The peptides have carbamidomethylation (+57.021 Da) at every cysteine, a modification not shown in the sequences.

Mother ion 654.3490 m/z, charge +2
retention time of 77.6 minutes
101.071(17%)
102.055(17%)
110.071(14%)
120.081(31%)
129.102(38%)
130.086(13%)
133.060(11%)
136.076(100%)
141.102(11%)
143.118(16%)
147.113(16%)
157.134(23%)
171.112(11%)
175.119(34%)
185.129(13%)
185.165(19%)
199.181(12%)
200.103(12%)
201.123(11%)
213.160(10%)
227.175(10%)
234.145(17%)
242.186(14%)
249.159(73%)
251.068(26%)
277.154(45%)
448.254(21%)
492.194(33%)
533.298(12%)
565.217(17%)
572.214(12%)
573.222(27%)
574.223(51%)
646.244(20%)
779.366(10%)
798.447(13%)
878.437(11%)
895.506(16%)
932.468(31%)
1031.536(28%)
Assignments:
y1 +K 147.113
y2 +S 234.145
y5 +EAV 533.298
y9 932.468
y10 +V 1031.536
b2 +YL 277.154
y1-18 129.102
y1-17 130.086
a2 249.159
Imm-E 102.055
Imm-Y 136.076
Likeliest peptide: YLVGNLDEAVSK - moderate, 80%
Neutral mass: 1306.683 Da

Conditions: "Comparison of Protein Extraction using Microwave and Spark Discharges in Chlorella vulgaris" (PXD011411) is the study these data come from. The biological material was derived from Chlorella vulgaris. Recorded for this sample: material: whole cells; treatment: spark discharge; extract: pellet; time: directly processed. The digestion used trypsin. How were the spectra acquired? On Q Exactive, using HCD.